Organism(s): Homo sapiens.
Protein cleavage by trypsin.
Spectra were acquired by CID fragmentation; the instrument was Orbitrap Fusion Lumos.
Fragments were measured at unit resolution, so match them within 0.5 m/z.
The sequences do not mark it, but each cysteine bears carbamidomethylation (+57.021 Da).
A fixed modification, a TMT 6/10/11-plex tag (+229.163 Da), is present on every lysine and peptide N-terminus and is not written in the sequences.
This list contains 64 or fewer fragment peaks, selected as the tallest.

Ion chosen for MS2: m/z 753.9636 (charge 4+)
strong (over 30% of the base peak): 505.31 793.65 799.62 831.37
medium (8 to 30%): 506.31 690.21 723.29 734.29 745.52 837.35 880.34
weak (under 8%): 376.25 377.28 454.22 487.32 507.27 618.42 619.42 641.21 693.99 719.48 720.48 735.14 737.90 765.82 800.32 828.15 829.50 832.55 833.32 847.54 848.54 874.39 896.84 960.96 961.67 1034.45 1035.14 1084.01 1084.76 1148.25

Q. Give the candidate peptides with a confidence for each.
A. VLKPLLSGSIPVEQFVQTLEK (confidence 99%)

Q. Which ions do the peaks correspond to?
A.
m/z 376.25: y1
m/z 377.28: y1 iso1
m/z 487.32: y2-H2O
m/z 505.31: y2
m/z 506.31: y2 iso1
m/z 618.42: y3
m/z 619.42: y3 iso1
m/z 719.48: y4
m/z 720.48: y4 iso1
m/z 734.29: b10^2
m/z 799.62: b3
m/z 829.50: y5-H2O
m/z 847.54: y5
m/z 848.54: y5 iso1
m/z 1034.45: b15^2